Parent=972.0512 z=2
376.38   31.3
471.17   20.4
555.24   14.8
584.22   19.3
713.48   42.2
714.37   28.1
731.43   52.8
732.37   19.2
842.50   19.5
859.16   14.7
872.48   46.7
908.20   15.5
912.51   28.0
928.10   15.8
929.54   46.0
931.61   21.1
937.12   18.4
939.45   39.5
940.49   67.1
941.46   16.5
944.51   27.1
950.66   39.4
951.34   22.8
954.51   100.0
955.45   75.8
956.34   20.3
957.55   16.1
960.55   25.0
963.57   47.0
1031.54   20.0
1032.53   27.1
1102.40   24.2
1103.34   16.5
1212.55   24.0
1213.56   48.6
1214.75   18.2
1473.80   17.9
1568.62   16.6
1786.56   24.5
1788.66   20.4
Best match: (tmt)-GALLEQAGQDIQNK(tmt), high, 99%
Error: -0.6 ppm
Share of listed intensity explained: 32%
Bonds covered: 7 of 13
Order not fixed by the main ion series: G1-L3, G8-D10, I11-N13
Peak identities: 376.38 is y1 +K(tmt), 731.43 is y4 +IQN, 1031.54 is y7 +GQD, 1102.40 is y8 +A, 471.17 is b3 +(tmt)-GAL, 584.22 is b4 +L, 713.48 is b5 +E, 912.51 is b7 +QA, 1212.55 is b10 +GQD, 1213.56 is y9-NH3, 951.34 is b8-H2O, 732.37 is y4 M+1, 1103.34 is y8 M+1, 1214.75 is y9-NH3 M+1

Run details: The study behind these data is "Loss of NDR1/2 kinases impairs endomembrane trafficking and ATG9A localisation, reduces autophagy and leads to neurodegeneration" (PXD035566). The sample was obtained from Mus musculus. The protease here was trypsin. Instrument: Orbitrap Eclipse (fragmentation by CID). Fragments were measured at unit resolution, so match them within 0.5 m/z.